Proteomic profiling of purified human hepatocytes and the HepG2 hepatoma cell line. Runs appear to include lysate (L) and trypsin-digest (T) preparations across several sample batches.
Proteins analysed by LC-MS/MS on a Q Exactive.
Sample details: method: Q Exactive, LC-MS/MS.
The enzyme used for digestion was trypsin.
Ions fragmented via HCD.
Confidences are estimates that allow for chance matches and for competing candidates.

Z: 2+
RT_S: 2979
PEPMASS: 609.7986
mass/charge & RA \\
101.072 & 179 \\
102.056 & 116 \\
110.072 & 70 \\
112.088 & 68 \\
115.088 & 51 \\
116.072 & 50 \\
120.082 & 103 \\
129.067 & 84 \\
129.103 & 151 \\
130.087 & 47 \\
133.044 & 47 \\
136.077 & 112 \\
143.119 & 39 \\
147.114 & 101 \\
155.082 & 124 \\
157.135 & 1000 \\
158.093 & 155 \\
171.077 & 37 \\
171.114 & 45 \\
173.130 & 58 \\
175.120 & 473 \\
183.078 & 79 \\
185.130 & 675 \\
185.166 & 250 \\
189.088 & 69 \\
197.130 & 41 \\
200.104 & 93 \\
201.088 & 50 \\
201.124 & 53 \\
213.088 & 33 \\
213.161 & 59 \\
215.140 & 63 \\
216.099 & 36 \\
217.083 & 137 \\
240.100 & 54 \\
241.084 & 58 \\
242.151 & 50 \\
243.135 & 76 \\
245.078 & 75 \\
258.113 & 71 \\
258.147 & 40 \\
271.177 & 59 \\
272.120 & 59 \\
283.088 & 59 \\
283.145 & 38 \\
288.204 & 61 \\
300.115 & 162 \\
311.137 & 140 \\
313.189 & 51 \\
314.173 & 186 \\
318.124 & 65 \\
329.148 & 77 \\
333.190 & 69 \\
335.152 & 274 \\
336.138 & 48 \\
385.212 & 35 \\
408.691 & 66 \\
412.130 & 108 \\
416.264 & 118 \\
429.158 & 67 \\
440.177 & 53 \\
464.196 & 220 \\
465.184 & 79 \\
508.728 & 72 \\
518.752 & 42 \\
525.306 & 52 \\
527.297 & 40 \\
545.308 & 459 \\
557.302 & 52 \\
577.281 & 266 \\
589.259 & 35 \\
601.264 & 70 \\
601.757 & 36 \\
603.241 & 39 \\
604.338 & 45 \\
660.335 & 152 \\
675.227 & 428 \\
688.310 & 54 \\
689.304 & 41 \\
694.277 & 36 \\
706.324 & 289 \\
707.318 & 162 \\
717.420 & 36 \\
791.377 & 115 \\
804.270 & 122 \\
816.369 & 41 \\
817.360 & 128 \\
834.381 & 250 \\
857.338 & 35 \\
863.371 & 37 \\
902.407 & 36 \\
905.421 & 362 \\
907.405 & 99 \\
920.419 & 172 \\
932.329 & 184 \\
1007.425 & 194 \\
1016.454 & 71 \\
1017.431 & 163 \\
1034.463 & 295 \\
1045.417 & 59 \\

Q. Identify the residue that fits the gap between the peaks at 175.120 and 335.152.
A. Gap 160.032: cysteine (C) with carbamidomethylation, residue mass 160.031.

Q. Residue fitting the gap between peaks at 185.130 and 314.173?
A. Taking the difference yields 129.043, in agreement with glutamine (Q) with deamidation, residue mass 129.043.

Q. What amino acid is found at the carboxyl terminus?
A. Arginine, written R.

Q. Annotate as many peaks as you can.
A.
  175.120 y1
  335.152 y2
  464.196 y3
  577.281 y4
  706.324 y5
  834.381 y6
  905.421 y7
  1034.463 y8
  185.130 b2
  314.173 b3
  385.212 b4
  158.093 y1-NH3
  318.124 y2-NH3
  688.310 y5-H2O
  816.369 y6-H2O
  817.360 y6-NH3
  408.691 y6-H2O++
  1016.454 y8-H2O
  1017.431 y8-NH3
  508.728 y8-H2O++
  157.135 a2
  200.104 int AQ
  201.088 int Q[Deamidated]A
  215.140 int LQ[Deamidated]-CO
  243.135 int LQ[Deamidated]
  329.148 int Q[Deamidated]AQ
  101.072 immonium Q
  102.056 immonium E
  112.088 immonium R-NH3
  133.044 immonium C(cam)

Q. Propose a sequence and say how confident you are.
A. {"ALQ[Deamidated]AQEIEC[Carbamidomethyl]R": 0.99}

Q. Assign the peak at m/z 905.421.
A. Assignment for m/z 905.421: y7, i.e. the last 7 residues (AQEIECR), charge 1+.

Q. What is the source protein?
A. Procollagen galactosyltransferase 1 (COLGALT1, Q8NBJ5), residues 361 to 370.

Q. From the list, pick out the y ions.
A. y1, y2, y3, y4, y5, y6, y7 and y8.

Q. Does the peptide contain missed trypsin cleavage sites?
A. No missed cleavages.